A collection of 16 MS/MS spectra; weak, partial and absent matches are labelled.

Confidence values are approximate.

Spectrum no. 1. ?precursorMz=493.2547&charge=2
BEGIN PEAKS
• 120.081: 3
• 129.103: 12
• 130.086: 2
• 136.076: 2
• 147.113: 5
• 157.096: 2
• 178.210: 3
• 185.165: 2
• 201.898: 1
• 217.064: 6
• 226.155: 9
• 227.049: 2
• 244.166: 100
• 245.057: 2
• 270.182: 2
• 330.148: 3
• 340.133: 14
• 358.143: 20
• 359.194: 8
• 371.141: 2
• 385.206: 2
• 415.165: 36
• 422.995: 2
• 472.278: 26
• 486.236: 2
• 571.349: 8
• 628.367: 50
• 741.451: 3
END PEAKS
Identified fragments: y1-H2O+ (129.103), y1-NH3+ (130.086), y1+ (147.113), int. GV (157.096), a2+ (217.064), y2-H2O+ (226.155), b2-H2O+ (227.049), y2+ (244.166), b2+ (245.057), int. LGV (270.182), a3+ (330.148), b3-H2O+ (340.133), b3+ (358.143), y3+ (359.194), int. GVLD (385.206), b4+ (415.165), y4+ (472.278), y5+ (571.349), y6+ (628.367), y7+ (741.451)
Putative peptide: C[Pyro-carbamidomethyl]TLGVLDPK (confidence 0.75)

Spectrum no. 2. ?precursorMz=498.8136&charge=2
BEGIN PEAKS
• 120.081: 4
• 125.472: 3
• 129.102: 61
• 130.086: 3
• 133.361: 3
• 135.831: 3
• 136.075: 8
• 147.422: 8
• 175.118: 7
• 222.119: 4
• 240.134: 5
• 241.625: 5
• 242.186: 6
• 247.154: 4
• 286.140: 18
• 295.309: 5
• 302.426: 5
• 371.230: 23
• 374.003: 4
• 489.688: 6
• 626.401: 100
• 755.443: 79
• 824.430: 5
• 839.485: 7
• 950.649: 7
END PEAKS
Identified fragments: y1+ (175.118), b2+ (242.186), b3+ (371.230), y5+ (626.401), y6+ (755.443)
Putative peptide: LKEPLQLR (confidence 0.60)

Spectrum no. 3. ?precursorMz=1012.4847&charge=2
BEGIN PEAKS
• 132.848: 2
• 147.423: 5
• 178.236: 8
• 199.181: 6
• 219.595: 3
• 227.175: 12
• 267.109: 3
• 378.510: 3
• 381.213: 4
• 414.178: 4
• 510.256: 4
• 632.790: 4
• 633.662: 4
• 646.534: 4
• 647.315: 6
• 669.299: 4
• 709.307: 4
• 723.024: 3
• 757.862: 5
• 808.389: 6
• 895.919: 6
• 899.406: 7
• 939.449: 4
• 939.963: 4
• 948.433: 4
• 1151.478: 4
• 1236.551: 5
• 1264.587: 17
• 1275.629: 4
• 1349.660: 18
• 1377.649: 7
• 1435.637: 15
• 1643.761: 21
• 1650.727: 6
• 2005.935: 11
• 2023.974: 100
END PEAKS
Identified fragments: a2+ (199.181), b2+ (227.175), int. HE (267.109), y3+ (381.213), int. HEF (414.178), y4+ (510.256), b11++ (632.790), y5+ (647.315), b13++ (757.862), b15++ (895.919), y15++ (899.406), b11+ (1264.587), a12+ (1349.660), b12+ (1377.649), y12+ (1435.637), b14+ (1643.761), y14+ (1650.727), precursor+ (2023.974)
Putative peptide: LLFSQC[Carbamidomethyl]GEVAHIHEFSK + a sodium ion in place of a proton (+21.982 Da) (site open) (confidence 0.90)
Source protein: Uncharacterized protein LOC113493678 isoform X1 (LOC113493678, A0A7E5VGM4)
Residues: 195-211

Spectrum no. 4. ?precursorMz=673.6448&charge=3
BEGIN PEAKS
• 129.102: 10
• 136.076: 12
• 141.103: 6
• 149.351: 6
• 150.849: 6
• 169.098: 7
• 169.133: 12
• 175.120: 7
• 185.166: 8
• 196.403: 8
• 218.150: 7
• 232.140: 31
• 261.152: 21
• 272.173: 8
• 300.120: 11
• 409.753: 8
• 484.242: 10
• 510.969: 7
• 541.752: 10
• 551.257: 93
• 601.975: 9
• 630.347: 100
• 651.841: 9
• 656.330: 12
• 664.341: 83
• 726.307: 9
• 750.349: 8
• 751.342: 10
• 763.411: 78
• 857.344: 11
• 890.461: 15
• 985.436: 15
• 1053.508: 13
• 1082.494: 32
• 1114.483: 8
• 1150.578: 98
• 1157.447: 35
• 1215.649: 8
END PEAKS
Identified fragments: y1+ (175.120), y2+ (232.140), y5+ (551.257), y6+ (664.341), b6+ (726.307), y7+ (763.411), b7+ (857.344), b10+ (1157.447)
Putative peptide: VC[Carbamidomethyl]NHSQMQN[Deamidated]GVVIGFDGR (confidence 0.85)
Modified residues: carbamidomethylation on C2 and deamidation on N9
Monoisotopic mass: 2017.9098 Da
Mass error: +1.4 ppm
Source protein: Glucose 1,6-bisphosphate synthase (LOC113497187, A0A7E5VVP9)
Residues: 88-105
Order not shown by the fragments: V1-Q6, Q8-G10, G14-D16

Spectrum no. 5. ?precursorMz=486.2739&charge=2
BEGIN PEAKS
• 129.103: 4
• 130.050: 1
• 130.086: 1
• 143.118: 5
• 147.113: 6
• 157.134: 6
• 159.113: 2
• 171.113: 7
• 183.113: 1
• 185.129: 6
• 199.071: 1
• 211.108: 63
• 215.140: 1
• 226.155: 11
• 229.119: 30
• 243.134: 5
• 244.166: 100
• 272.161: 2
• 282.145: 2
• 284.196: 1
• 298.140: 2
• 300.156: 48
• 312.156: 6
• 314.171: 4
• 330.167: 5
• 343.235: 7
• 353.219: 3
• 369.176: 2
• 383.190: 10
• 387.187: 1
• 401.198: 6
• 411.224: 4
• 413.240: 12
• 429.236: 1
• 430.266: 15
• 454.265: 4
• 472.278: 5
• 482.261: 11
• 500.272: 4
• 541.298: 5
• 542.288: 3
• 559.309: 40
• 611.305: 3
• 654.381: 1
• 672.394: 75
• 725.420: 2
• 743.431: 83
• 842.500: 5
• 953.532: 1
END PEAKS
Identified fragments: y1-H2O+ (129.103), y1-NH3+ (130.086), y1+ (147.113), b2-H2O+ (211.108), b2+ (229.119), a3+ (272.161), b3-H2O+ (282.145), b3+ (300.156), int. VET[Dehydrated] (312.156), int. TVE (330.167), y3+ (343.235), b4-H2O+ (383.190), y4-H2O+ (454.265), y4+ (472.278), b5-H2O+ (482.261), b5+ (500.272), b6-H2O+ (611.305), y6-H2O+ (654.381), y6+ (672.394), y7-H2O+ (725.420), y7+ (743.431)
Putative peptide: VEATVET[Dehydrated]IK (confidence 0.60) or EVATVET[Dehydrated]IK (confidence 0.25)

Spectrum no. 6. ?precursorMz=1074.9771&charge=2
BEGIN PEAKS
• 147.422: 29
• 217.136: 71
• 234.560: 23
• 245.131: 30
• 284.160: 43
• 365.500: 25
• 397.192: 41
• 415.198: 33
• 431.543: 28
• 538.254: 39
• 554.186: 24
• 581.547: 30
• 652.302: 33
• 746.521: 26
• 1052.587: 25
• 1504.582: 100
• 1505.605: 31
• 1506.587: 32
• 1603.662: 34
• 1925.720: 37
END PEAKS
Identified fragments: a2+ (217.136), b2+ (245.131), b4-H2O+ (415.198), y4+ (538.254), y5+ (652.302), y12+ (1504.582), y13+ (1603.662)
Putative peptide: MLTSIVGYNEEEMNN[Deamidated]EFK (confidence 0.60) or MLTSIVGYNEEEMN[Deamidated]NEFK (confidence 0.20)

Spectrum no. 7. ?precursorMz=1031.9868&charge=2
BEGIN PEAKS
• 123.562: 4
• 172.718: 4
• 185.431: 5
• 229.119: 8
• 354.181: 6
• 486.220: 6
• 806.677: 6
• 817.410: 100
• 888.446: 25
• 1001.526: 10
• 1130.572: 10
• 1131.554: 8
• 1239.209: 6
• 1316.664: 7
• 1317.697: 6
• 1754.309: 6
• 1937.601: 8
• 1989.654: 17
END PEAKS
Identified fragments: b2+ (229.119), int. PQQ (354.181), b4+ (486.220), y7+ (817.410), y8+ (888.446), y9+ (1001.526), y10+ (1130.572), y12+ (1316.664)
Putative peptide: LDEQMESVELAPQQETSK as its M+1 isotope (confidence 0.90)
Modified residues: none
Monoisotopic mass: 2060.9572 Da
Source protein: Zinc finger protein 845-like (LOC113493812, A0A7E5VH46)
Residues: 165-182
Order not shown by the fragments: L1-D2, E3-Q4, M5-E6, S7-V8, P12-K18

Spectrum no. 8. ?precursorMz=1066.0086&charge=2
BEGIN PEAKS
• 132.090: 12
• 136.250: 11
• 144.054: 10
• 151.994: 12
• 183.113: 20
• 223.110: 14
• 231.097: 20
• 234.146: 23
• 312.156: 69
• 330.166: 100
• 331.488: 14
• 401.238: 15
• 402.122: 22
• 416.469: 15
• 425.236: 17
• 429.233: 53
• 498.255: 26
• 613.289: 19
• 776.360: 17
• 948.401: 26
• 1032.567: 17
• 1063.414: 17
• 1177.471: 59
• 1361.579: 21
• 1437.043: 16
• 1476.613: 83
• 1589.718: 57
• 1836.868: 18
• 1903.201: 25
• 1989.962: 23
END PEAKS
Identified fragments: b2-H2O+ (183.113), int. TE (231.097), y2+ (234.146), b3-H2O+ (312.156), b3+ (330.166), a4+ (401.238), b4+ (429.233), y4+ (498.255), y5+ (613.289), y6+ (776.360), y8+ (948.401), y9+ (1063.414), y10+ (1177.471), y12+ (1361.579), y13+ (1476.613), y14+ (1589.718)
Putative peptide: VTEVLIDAINN[Deamidated]GDYDTYSK (confidence 0.98)
Modified residues: deamidation on N11
Monoisotopic mass: 2130.0005 Da
Mass error: +1.0 ppm
Source protein: calcium/calmodulin-dependent protein kinase (LOC113502491, A0A7E5WIA4)
Residues: 395-413
Order not shown by the fragments: V1-E3, A8-I9, G12-D13, T16-Y17, S18-K19

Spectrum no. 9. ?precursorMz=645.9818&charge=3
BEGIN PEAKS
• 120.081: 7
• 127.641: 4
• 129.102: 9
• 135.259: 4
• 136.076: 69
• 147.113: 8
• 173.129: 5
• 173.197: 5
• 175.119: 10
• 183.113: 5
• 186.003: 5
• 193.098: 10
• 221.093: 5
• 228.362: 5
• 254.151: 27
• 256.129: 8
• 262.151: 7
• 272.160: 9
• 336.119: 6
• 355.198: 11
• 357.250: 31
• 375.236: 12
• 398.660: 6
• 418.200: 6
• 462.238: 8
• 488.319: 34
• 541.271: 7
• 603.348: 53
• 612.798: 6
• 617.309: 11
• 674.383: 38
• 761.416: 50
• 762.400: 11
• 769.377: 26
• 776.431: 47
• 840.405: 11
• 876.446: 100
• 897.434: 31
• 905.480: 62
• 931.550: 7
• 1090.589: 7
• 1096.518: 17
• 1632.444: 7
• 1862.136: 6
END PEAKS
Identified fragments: immonium Y (136.076), y1+ (175.119), int. GY-CO (193.098), int. GY (221.093), int. PSA (256.129), y2+ (262.151), int. GYD (336.119), int. PSAV (355.198), y3+ (375.236), y4+ (488.319), y5+ (603.348), y6+ (674.383), y7+ (761.416), b8+ (769.377), b9+ (840.405), y8+ (876.446), b10+ (897.434), y10+ (1096.518)
Putative peptide: LPSAVADN[Deamidated]AGYDSADLISR (confidence 0.90)
Modified residues: deamidation on N8
Monoisotopic mass: 1934.9222 Da
Mass error: +0.7 ppm
Order not shown by the fragments: L1-N8

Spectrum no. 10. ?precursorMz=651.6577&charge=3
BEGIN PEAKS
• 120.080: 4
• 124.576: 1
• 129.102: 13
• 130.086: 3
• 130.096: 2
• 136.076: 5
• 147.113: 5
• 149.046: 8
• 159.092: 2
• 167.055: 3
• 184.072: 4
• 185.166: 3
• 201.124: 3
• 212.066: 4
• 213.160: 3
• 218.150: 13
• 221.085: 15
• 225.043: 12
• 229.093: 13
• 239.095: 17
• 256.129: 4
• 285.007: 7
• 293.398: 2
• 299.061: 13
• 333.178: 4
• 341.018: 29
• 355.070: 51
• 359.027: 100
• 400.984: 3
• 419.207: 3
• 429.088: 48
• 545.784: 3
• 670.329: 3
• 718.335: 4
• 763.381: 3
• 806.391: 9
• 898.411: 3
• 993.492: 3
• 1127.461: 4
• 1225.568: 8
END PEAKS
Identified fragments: y1-H2O+ (129.102), y1-NH3+ (130.086), immonium Y (136.076), y1+ (147.113), y2-NH3+ (201.124), b2-NH3+ (212.066), y2+ (218.150), b2+ (229.093), y3+ (333.178), y7+ (718.335), y15++ (806.391), y11+ (1225.568)
Putative peptide: NNLSSVLSEYKNN[Deamidated]GVDAK (confidence 0.75) or NNLSSVLSEYKN[Deamidated]NGVDAK (confidence 0.15)

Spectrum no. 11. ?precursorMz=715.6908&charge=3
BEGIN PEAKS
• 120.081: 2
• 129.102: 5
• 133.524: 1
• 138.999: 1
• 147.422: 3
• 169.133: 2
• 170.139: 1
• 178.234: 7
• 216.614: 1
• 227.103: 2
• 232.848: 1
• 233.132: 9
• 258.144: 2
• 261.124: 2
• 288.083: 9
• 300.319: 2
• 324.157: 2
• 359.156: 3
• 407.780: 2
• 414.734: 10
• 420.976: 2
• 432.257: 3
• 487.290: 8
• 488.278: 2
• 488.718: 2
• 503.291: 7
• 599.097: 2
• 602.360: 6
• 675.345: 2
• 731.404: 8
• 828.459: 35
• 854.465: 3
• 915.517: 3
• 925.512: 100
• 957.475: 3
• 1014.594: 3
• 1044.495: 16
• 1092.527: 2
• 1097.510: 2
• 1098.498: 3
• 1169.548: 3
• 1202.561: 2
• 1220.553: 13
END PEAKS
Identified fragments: immonium F (120.081), int. PE (227.103), int. GLS (258.144), int. PPE (324.157), y8++ (414.734), y4+ (432.257), y5+ (503.291), y6+ (602.360), b6+ (675.345), y7+ (731.404), y8+ (828.459), y9+ (925.512), b12-H2O+ (1202.561), b12+ (1220.553)
Putative peptide: FKN[Deamidated]ANVTSGDGQPPEVAGLSR (confidence 0.45) or FKNAN[Deamidated]VTSGDGQPPEVAGLSR (confidence 0.45)
Source protein: Protein transport protein Sec31A isoform X1 (LOC113497802, A0A7E5VYH3)
Residues: 495-515

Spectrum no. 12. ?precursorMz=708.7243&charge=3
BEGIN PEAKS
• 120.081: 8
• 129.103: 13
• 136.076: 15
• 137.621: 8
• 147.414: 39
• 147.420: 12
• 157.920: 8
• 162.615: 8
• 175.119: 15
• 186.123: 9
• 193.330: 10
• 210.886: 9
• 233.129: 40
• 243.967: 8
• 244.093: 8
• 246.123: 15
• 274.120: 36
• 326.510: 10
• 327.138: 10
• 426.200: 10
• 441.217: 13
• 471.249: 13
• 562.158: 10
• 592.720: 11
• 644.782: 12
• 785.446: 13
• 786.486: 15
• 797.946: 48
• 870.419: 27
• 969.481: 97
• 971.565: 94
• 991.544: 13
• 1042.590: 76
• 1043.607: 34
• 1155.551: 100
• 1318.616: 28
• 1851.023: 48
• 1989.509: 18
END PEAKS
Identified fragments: y1+ (175.119), int. GK (186.123), int. EN (244.093), a2+ (246.123), b2+ (274.120), y6+ (786.486), y14++ (797.946), b8+ (870.419), b9+ (969.481), y8+ (971.565), y9+ (1042.590), y17+ (1851.023)
Putative peptide: AW[Oxidation]AGKPENVLAGQQELIKR (confidence 0.40)

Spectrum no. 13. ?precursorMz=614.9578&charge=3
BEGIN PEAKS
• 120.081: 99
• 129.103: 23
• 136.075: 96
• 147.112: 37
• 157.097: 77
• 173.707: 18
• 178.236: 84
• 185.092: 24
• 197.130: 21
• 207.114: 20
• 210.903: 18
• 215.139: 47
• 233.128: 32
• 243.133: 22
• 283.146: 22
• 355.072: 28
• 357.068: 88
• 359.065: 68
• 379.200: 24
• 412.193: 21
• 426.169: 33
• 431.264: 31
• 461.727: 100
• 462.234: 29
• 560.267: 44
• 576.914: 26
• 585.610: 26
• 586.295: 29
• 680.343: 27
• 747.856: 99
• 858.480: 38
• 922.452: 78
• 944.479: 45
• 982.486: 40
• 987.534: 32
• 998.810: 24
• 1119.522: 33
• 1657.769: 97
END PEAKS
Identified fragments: immonium F (120.081), y1-H2O+ (129.103), immonium Y (136.075), y1+ (147.112), a2+ (157.097), b2+ (185.092), int. IT-H2O (197.130), int. IT (215.139), y3+ (379.200), int. YFD (426.169), y10++ (560.267), y15+++ (585.610), y6+ (680.343), y13++ (747.856), y10+ (1119.522), y14+ (1657.769)
Putative peptide: SPYFDIHSNTGMITMK as its M+1 isotope (confidence 0.90)
Modified residues: none
Monoisotopic mass: 1840.8488 Da
Order not shown by the fragments: F4-I6, H7-T10, G11-I13, T14-M15

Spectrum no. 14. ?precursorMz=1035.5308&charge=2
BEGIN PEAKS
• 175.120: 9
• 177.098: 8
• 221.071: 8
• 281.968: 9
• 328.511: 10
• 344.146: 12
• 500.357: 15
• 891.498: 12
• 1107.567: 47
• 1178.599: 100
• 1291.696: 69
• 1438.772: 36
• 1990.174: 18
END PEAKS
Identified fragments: y1+ (175.120), int. DDL (344.146), y4+ (500.357), y7+ (891.498), y9+ (1107.567), y10+ (1178.599), y11+ (1291.696), y12+ (1438.772)
Putative peptide: STVDDLFLATDFEDVILR as its M+1 isotope (confidence 0.90)
Modified residues: none
Monoisotopic mass: 2068.0365 Da
Source protein: Sorting and assembly machinery component 50 homolog A-like (LOC113502502, A0A7E5WGS1)
Residues: 70-87
Order not shown by the fragments: S1-L6, T10-D11, F12-D14, V15-L17

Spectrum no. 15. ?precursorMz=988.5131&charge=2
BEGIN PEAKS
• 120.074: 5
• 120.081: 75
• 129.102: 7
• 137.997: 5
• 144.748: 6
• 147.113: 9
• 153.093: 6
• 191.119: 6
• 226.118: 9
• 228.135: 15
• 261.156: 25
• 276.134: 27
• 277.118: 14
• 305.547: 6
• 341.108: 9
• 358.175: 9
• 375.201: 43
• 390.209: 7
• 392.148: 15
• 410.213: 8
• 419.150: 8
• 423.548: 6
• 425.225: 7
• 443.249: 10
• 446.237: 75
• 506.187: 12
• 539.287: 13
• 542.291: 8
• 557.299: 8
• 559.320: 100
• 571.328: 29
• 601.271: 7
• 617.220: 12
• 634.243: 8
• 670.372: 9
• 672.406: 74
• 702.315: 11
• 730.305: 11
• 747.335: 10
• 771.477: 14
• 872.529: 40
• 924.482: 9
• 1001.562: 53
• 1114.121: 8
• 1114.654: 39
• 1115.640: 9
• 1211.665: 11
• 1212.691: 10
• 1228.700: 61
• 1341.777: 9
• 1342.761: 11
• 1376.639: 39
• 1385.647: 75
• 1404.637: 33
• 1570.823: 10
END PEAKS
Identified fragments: immonium F (120.081), y1-H2O+ (129.102), y1+ (147.113), int. NI (228.135), y2+ (261.156), b3+ (276.134), int. FE (277.118), y3-NH3+ (358.175), y3+ (375.201), int. FED (392.148), int. LETV (443.249), y4+ (446.237), int. FEDN (506.187), y5-NH3+ (542.291), y5+ (559.320), b6-NH3+ (617.220), b6+ (634.243), y6+ (672.406), b7-NH3+ (730.305), b7+ (747.335), y7+ (771.477), y8+ (872.529), y9+ (1001.562), y10+ (1114.654), y11-NH3+ (1211.665), y11+ (1228.700), y12+ (1341.777), y14+ (1570.823)
Putative peptide: GAFEDNINLETVILANNK as its M+1 isotope (confidence 0.99)
Modified residues: none
Monoisotopic mass: 1974.0058 Da
Order not shown by the fragments: G1-F3, D5-N6

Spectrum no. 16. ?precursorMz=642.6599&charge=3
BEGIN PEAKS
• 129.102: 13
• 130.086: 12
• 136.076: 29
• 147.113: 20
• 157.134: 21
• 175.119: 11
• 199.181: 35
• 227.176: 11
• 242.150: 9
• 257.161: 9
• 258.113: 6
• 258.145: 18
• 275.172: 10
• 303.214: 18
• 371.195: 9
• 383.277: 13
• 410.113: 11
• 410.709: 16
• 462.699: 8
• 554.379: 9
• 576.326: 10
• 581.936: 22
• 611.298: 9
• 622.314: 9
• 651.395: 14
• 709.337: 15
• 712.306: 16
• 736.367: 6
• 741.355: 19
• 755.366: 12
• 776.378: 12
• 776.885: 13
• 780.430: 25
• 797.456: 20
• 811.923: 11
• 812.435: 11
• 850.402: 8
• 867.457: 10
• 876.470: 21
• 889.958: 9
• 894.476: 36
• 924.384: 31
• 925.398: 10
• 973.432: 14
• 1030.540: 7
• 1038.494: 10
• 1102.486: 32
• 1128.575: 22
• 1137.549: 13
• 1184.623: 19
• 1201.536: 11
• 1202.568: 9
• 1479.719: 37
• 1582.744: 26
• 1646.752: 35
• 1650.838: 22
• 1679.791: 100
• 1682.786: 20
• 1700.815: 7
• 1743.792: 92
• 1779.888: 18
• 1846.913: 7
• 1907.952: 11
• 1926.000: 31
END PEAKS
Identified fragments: y1-H2O+ (129.102), y1-NH3+ (130.086), immonium Y (136.076), y1+ (147.113), a2+ (199.181), b2+ (227.176), y2-H2O+ (257.161), y2-NH3+ (258.145), y2+ (275.172), b3+ (383.277), b6+ (651.395), b13++ (741.355), b14++ (776.885), b7+ (780.430), y15++ (850.402), b8-H2O+ (876.470), b8+ (894.476), b10+ (1128.575), y15-NH3+ (1682.786), b16+ (1779.888)
Putative peptide: LLRPGNENYAITDAVQK + an aluminium ion in place of three protons (+23.958 Da) (site open) (confidence 0.90)
Source protein: Proliferation-associated protein 2G4 (LOC113500761, A0A7E5W9Y2)
Residues: 152-168

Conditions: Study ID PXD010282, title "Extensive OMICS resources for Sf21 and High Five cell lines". Species in the dataset: Spodoptera frugiperda and Trichoplusia ni. Cleavage enzyme: trypsin. Processing: isotope clusters collapsed and converted to charge 1; other peaks left as measured.